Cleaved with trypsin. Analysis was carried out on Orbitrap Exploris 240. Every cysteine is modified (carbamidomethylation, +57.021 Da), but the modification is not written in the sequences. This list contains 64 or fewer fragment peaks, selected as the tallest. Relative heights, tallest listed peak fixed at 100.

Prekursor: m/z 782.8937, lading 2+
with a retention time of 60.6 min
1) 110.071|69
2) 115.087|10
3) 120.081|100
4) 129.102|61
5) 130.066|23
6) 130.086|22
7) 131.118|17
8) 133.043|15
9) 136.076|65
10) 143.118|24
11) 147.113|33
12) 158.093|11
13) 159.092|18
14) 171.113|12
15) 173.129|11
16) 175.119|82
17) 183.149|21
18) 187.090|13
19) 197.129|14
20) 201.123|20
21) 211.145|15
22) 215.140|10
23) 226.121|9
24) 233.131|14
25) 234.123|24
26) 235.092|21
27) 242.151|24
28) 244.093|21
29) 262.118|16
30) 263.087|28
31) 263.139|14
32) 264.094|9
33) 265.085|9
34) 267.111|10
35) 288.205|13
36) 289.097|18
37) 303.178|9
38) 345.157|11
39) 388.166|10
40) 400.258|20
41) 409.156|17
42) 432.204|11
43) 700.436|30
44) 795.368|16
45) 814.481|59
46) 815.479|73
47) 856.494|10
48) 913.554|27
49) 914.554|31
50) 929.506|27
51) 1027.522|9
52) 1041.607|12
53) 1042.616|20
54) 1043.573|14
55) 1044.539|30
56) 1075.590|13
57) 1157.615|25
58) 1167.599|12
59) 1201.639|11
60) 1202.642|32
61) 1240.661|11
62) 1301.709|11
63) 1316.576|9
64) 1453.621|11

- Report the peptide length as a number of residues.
  Residue count: 13.

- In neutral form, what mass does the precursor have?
  The neutral mass is 1563.773 Da, from (m/z − 1.00728) × 2.

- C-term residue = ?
  R = arginine.

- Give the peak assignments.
  175.119 (y1) | 288.205 (y2) | 700.436 (y6) | 814.481 (y7) | 262.118 (b2) | 409.156 (b3) | 158.093 (y1-17) | 345.157 (b3-64) | 234.123 (a2) | 120.081 (F immonium)

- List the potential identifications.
  NFM[Oxidation]LDNNGELLIR (90%); else NFM[Oxidation]LNDNGELLIR (5%)

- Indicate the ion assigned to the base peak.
  mz=120.081; ion=F immonium; description=the immonium ion of phenylalanine

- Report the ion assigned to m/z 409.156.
  For m/z 409.156, the assignment is b3: the first 3 residues (NFM), charge 1+.

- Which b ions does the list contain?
  b2 and b3.